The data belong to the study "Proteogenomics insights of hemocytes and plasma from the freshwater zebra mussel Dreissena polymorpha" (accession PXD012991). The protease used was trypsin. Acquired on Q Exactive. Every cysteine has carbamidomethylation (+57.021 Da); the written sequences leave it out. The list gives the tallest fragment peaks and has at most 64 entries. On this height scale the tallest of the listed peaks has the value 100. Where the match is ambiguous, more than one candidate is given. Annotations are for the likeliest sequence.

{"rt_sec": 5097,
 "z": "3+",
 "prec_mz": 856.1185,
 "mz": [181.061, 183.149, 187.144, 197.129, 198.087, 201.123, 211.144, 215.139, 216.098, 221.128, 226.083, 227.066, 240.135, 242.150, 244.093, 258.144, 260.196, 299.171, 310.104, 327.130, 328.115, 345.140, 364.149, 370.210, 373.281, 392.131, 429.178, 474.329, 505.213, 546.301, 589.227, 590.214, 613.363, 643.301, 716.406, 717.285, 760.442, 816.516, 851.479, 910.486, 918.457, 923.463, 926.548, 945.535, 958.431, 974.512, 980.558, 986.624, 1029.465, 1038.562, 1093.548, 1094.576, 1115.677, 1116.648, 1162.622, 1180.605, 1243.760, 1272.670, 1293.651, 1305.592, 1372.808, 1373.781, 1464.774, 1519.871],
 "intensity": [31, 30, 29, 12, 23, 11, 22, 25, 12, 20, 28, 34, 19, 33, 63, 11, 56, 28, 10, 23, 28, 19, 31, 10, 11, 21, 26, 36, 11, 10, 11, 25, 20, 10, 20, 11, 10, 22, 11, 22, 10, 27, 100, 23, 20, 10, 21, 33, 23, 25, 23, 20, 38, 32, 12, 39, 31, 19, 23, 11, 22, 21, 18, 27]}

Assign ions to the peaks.
- y2 +LK, 260.196
- y3 +I, 373.281
- y3²⁺, 187.144
- y4 +T, 474.329
- y7 +QTI, 816.516
- y9 +GI, 986.624
- y11 +KE, 1243.760
- y12 +E, 1372.808
- y13 +F, 1519.871
- y13²⁺, 760.442
- y18²⁺, 980.558
- b2 +QD, 244.093
- b3 +T, 345.140
- y15-NH3²⁺, 851.479
- b2-H2O, 226.083
- b2-NH3, 227.066
- b3-H2O, 327.130
- b3-NH3, 328.115
- b5-H2O, 589.227
- b5-NH3, 590.214
- b7-H2O, 717.285
- b9-H2O, 958.431
- b10-H2O, 1029.465
- a2, 216.098
- internal-TI-H2O, 197.129
- internal-TI, 215.139
- internal-EK-H2O, 240.135
- internal-LQ, 242.150
- internal-EK, 258.144
- internal-GLQ, 299.171
- internal-DTF, 364.149
- internal-AGLQ, 370.210

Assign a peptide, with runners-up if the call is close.
- QDTFDAGLQAFEKEGIQTITILK, probability 0.99

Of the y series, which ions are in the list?
y2, y3, y4, y7, y9, y11, y12, y13 and y18.

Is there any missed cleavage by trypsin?
1 in total, after K13.